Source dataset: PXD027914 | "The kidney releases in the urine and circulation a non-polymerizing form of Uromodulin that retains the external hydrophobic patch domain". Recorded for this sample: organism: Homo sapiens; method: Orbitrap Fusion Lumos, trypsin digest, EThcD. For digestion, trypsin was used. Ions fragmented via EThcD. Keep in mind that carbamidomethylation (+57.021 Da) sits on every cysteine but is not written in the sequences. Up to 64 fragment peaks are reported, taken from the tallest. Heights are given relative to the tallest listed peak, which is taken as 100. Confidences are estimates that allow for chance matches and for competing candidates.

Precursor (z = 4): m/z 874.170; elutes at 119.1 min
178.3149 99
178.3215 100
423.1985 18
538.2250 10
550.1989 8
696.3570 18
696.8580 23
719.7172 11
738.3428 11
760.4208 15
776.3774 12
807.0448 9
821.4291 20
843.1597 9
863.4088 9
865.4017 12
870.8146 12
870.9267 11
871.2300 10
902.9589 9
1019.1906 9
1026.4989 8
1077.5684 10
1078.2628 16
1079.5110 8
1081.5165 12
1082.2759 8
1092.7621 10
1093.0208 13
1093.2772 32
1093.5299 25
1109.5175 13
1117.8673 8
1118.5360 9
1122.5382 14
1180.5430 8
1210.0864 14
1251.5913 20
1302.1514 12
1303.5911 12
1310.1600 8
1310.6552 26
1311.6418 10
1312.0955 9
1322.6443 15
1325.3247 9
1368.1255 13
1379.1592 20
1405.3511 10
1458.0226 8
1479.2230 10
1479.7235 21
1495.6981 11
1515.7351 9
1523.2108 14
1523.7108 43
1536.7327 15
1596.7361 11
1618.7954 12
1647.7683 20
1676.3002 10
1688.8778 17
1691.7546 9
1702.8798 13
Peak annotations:
c4: 423.20
c5: 538.23
c7: 738.34
z7: 760.42
c10: 1093.53
c19++: 1109.52
z18++: 1122.54
c11: 1180.54
c12: 1251.59
c23++: 1368.13
z23++: 1379.16
z25++: 1479.22
y12: 1479.72
c26++: 1523.21
c26++ 13C: 1523.71
z26++: 1536.73
c27++: 1596.74
c15: 1691.75
Matches:
1. AGNYDLSNLQSANYYRPSWTETWRPGFTAK, very likely
Modifications: none | Formula: C158H225N43O48 | Share of listed intensity explained: 28% | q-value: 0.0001